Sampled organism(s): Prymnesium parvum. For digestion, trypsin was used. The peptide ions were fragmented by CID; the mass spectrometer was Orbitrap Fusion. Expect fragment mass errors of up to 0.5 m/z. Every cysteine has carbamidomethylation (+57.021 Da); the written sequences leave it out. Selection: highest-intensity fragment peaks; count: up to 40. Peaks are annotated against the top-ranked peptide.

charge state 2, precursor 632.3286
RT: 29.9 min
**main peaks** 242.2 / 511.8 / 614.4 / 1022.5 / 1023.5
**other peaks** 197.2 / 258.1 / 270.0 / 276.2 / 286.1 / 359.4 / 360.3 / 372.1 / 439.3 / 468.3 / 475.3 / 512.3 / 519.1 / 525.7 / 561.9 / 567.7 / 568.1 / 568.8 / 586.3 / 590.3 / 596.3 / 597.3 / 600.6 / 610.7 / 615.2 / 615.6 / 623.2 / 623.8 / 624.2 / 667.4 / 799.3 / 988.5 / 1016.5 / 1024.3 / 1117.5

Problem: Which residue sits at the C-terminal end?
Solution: Lysine, K.

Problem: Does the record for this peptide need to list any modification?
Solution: None.

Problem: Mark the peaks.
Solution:
1022.5	y9
511.8	y9^2
242.2	b2 +LK
468.3	b4 +PE
597.3	b5 +E
1016.5	b9
1117.5	b10 +T
623.2	precursor-H2O^2
1023.5	y9+i

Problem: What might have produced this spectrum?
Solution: LKPEESNFATK
Probability correct: 99%
Competing matches: none in contention

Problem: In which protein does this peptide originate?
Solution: Histidine kinase/HSP90-like ATPase domain-containing protein (AB1Y20_009262, A0AB34K0Z7), residues 235 to 245.

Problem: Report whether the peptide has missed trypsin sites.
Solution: No, none.

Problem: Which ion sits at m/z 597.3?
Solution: m/z 597.3 corresponds to b5, i.e. the first 5 residues (LKPEE), charge 1+.

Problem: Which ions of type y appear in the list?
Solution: y9.